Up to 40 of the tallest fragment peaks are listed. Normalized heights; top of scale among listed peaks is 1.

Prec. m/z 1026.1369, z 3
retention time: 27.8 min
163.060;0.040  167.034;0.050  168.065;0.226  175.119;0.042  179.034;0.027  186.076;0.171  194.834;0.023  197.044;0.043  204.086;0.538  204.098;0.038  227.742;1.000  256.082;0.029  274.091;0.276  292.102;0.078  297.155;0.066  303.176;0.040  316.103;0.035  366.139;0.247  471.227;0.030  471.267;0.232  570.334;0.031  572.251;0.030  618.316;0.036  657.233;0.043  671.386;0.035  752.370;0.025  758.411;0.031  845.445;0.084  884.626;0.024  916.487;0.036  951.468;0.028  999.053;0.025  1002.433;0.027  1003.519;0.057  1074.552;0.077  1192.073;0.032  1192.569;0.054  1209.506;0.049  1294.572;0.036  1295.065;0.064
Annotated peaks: [(175.119, "y1 +R"), (303.176, "y3 +GA"), (471.267, "y5 +PA"), (570.334, "y6 +V"), (671.386, "y7 +T"), (758.411, "y8 +S"), (845.445, "y9 +S"), (916.487, "y10 +A"), (1003.519, "y11 +S"), (1074.552, "y12 +A"), (1209.506, "b13"), (572.251, "b6-18")]
Possible identities: {"AGC(+57.02)STITDSSSAASTSSSSSAVASASSTVPAGAR": 0.90}
Formula: C119H202N38O55S; Monoisotopic mass: 3075.3898 Da; Error: -0.3 ppm; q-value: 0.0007; Precursor neutral mass: 3075.389 Da; Order not fixed by the main ion series: A1-A13, S14-V22, P30-A31, G32-A33

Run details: Digestion was done with trypsin. Ion dissociation was performed by HCD.